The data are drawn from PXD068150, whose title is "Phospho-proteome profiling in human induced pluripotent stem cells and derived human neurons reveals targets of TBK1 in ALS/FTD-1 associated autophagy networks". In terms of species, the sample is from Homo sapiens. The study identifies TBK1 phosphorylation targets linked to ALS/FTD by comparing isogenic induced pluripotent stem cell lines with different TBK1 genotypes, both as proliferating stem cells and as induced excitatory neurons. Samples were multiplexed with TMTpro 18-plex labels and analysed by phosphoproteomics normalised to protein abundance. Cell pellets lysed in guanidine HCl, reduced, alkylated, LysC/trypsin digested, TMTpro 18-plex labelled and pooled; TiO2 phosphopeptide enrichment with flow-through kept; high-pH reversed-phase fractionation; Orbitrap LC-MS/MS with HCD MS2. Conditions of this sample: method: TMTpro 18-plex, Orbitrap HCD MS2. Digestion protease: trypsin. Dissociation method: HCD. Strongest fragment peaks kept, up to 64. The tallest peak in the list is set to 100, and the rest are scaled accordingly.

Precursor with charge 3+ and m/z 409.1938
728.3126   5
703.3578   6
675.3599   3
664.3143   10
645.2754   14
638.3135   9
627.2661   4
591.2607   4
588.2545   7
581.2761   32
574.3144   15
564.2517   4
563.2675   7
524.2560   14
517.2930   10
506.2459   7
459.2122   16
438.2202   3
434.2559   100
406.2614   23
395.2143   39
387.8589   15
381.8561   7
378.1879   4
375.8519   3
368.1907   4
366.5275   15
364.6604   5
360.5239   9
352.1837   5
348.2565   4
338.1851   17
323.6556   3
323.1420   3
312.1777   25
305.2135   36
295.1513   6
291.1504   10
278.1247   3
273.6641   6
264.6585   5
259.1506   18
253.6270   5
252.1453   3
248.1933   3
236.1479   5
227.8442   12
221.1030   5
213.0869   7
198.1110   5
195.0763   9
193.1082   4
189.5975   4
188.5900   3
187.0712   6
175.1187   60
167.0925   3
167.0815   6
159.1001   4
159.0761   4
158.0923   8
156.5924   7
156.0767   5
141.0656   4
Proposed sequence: (tmtpro)-EM(ox)GEM(ox)HR
Reliability: confident
Molecular formula: C42[13C]7H81N13[15N]2O17S2 | Precursor error: +3.6 ppm | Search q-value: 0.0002 | Organism: Homo sapiens | Residues the ladder does not order: none
Ions assigned: y2 2+ (156.59), y1-NH3 (158.09), y1 (175.12), y2-NH3 (295.15), cleaved tag (305.21), y2 (312.18), y5 2+ (323.14), p-CH4SO 3+ (387.86), y3-CH4SO (395.21), a1 (406.26), b1 (434.26), y3 (459.21), b2-CH4SO (517.29), y4-CH4SO (524.26), b3-CH4SO (574.31), y5-CH4SO (581.28), y4 (588.25), y5-H2O (627.27), b3 (638.31), y5 (645.28), b4-CH4SO (703.36), y6-CH4SO (728.31)